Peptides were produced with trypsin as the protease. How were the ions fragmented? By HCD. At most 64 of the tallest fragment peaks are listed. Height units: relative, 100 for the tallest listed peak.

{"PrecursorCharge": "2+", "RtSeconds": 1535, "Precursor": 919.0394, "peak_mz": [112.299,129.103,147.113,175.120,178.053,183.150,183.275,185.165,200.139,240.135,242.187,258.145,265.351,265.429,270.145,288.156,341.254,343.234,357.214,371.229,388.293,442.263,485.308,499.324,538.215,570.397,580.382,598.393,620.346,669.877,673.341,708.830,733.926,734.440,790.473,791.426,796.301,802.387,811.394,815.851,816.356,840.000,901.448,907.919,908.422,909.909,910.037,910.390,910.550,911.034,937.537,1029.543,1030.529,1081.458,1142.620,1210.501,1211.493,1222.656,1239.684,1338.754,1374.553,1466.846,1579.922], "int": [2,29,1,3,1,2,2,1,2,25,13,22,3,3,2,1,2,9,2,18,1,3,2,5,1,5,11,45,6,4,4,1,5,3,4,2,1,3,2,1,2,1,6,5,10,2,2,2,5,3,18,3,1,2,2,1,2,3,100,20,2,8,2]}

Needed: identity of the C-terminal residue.
Arginine (R).

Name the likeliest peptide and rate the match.
GTVIKVPLKVEQANNAR, almost certain, 99%

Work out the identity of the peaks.
175.12 → y1
240.14 → b3-H2O
242.19 → int(IK)
258.15 → b3
341.25 → int(VIK)
343.23 → a4
357.21 → int(KVE)
371.23 → b4
499.32 → b5
570.40 → a6
580.38 → b6-H2O
598.39 → b6
620.35 → y11^2+
669.88 → y12^2+
673.34 → y6
733.93 → y13^2+
790.47 → y14^2+
802.39 → y7
840.00 → y15^2+
901.45 → y8
910.04 → prec-H2O^2+
1029.54 → y9
1142.62 → y10
1222.66 → y11-NH3
1239.68 → y11
1338.75 → y12
1466.85 → y13
1579.92 → y14

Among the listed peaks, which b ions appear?
b3, b4, b5 and b6.

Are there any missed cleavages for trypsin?
No cut occurred after K5 and K9, so the count is 2.

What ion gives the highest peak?
The ion at m/z 1239.684 is y11, corresponding to the last 11 residues (PLKVEQANNAR), charge 1+.

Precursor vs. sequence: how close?
The m/z calculates to 919.0363, so the error is +3.3 ppm.